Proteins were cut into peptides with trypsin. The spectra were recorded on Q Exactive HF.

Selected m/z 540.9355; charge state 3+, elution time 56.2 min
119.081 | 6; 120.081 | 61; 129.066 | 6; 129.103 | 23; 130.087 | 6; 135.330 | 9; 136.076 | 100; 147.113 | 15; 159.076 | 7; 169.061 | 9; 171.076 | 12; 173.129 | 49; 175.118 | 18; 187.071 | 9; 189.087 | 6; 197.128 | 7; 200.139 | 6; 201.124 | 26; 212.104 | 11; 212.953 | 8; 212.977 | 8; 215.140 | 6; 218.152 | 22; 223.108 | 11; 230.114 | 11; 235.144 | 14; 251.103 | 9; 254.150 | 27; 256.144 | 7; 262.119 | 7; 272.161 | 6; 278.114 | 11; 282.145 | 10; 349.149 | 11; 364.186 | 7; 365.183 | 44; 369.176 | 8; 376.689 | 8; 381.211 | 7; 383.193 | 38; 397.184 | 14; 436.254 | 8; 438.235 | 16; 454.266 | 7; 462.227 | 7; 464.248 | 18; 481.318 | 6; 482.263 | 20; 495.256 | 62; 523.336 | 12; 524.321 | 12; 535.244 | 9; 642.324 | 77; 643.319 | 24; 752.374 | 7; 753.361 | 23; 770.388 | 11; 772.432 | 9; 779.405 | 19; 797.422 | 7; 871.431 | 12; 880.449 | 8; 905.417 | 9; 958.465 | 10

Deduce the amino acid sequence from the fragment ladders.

The precursor's neutral mass is 1619.785 Da, given m/z 540.9355 and charge 3+.

y ions read from the C-terminal end; the starting point is water plus a proton (19.018):
y1 147.113: +128.095 = K
y2 218.152: +71.039 = A
y3 381.211: +163.059 = Y
y4 438.235: +57.024 = G
y5 495.256: +57.021 = G
y6 642.324: +147.068 = F
y7 770.388: +128.064 = Q
y8 871.431: +101.043 = T
y9 958.465: +87.034 = S
Difference between MH+ and the last y ion: 662.33 = a gap, not read here

So far the sequence reads (662.33 Da)STQFGGYAK, with masses in place of the unread parts.

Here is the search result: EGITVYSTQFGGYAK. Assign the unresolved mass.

EGITVY accounts for the 662.33 gap (calc. 662.328).
The whole peptide comes to 1619.783 Da, against 1619.785 measured.

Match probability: 0.99
Ion assignments: {"imm F": 120.08, "y1-H2O": 129.10, "y1-NH3": 130.09, "imm Y": 136.08, "y1": 147.11, "a2": 159.08, "b2-H2O": 169.06, "int ST-H2O": 171.08, "b2": 187.07, "int ST": 189.09, "int IT-H2O": 197.13, "y2-H2O": 200.14, "y2-NH3": 201.12, "int TQ-H2O": 212.10, "int IT": 215.14, "y2": 218.15, "int YS-CO": 223.11, "int TQ": 230.11, "int YS": 251.10, "int FGG": 262.12, "a3": 272.16, "int GGY": 278.11, "b3-H2O": 282.15, "int GGYA": 349.15, "y3-NH3": 364.19, "y3": 381.21, "b4-H2O": 383.19, "y4": 438.24, "b5-H2O": 482.26, "y5": 495.26, "y6": 642.32, "y7-NH3": 753.36, "y7": 770.39, "y8": 871.43, "y9": 958.47}